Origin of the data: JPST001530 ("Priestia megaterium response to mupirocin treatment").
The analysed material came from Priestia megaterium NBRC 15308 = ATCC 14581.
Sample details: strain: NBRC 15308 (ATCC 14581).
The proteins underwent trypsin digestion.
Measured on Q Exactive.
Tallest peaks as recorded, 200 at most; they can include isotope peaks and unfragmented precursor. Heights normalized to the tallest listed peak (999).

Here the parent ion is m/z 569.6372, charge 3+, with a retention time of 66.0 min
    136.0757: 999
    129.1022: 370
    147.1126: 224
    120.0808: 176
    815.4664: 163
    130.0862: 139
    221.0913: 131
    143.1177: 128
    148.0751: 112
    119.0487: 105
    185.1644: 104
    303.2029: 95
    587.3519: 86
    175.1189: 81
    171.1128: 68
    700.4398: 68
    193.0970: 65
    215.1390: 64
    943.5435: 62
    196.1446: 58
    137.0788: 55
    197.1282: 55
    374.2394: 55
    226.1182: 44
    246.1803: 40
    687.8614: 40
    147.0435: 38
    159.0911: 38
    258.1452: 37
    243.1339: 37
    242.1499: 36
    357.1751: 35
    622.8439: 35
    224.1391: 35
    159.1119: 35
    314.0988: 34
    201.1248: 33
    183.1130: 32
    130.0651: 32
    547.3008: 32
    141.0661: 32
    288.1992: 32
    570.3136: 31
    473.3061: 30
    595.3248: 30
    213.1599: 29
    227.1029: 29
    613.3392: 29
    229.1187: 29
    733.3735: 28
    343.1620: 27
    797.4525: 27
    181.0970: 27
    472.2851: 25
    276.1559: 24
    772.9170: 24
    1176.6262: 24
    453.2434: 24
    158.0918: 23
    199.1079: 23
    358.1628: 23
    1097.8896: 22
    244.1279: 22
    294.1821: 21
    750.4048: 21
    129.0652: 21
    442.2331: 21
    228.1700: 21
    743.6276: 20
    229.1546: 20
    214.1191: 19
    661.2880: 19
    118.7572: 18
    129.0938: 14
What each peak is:
129.0652  internal AG
129.1022  y1-H2O
130.0862  y1-NH3
136.0757  Imm-Y
137.0788  Imm-Y iso1
143.1177  internal GL-CO
147.1126  y1
171.1128  internal GL
193.0970  a2
201.1248  internal DI-CO
214.1191  internal NV
215.1390  internal LE-CO
221.0913  b2
228.1700  y2-H2O
229.1187  internal DI
229.1546  y2-NH3
243.1339  internal LE
244.1279  internal KD
246.1803  y2
294.1821  y6²⁺
303.2029  y3
343.1620  internal DIN
358.1628  internal LED
374.2394  y4
472.2851  y9²⁺
473.3061  y5
587.3519  y6
622.8439  y12²⁺
700.4398  y7
797.4525  y8-H2O
815.4664  y8
943.5435  y9
Possible sequences: {"YGLEDSVKDINVAGVK": "high"}
Modified residues: none
Monoisotopic mass: 1705.8887 Da
Precursor error: +0.6 ppm
Cleavages seen: 11 of 15
Precursor neutral mass: 1705.890 Da